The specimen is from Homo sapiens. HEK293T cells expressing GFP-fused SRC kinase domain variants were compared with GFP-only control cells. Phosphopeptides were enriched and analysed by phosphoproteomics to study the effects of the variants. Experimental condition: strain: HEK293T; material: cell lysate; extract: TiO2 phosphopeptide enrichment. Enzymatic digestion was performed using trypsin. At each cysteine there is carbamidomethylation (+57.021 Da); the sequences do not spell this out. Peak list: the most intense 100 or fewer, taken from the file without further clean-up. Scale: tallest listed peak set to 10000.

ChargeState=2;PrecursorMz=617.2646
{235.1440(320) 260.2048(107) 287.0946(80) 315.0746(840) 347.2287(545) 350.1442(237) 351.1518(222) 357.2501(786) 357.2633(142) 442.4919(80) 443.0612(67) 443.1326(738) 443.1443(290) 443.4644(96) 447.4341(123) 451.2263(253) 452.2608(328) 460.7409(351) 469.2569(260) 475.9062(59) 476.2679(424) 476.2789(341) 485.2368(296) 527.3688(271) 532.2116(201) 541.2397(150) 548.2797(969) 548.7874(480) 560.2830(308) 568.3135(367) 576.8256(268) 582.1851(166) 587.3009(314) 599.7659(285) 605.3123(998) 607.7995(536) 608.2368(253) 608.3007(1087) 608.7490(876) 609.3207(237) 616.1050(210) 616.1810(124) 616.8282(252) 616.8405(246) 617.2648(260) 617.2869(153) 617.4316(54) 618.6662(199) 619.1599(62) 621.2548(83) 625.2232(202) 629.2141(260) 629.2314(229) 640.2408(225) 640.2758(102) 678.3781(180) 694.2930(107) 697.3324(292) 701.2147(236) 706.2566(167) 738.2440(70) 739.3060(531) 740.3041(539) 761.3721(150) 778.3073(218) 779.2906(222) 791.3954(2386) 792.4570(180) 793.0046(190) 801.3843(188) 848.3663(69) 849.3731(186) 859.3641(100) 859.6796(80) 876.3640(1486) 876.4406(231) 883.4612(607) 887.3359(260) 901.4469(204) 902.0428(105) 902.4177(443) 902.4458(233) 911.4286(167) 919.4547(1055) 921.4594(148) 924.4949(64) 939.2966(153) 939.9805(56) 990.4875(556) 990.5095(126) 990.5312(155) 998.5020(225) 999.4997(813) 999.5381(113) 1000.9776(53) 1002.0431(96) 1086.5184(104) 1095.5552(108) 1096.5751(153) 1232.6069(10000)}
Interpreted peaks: y3 347.2287; y4 476.2679; y5 605.3123; y6 791.3954; y7 919.4547; y8 990.4875; b2 315.0746; b3 443.1326; b4 629.2141; y5-H2O 587.3009; y7-H2O 901.4469; y7-NH3 902.4177; y7-H2O²⁺ 451.2263; p-NH3²⁺ 608.7490; p²⁺ 617.2648; y7-H2O+i 902.4458
Match: Y(ph)AQWEESLK
Reliability: 99%
Mass error: +2.6 ppm | Matched intensity: 25% | Cleavages seen: 6 of 8 | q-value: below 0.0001 | Protein match: Crooked neck-like protein 1 (CRNKL1, Q9BZJ0) | Order not shown by the fragments: S7-K9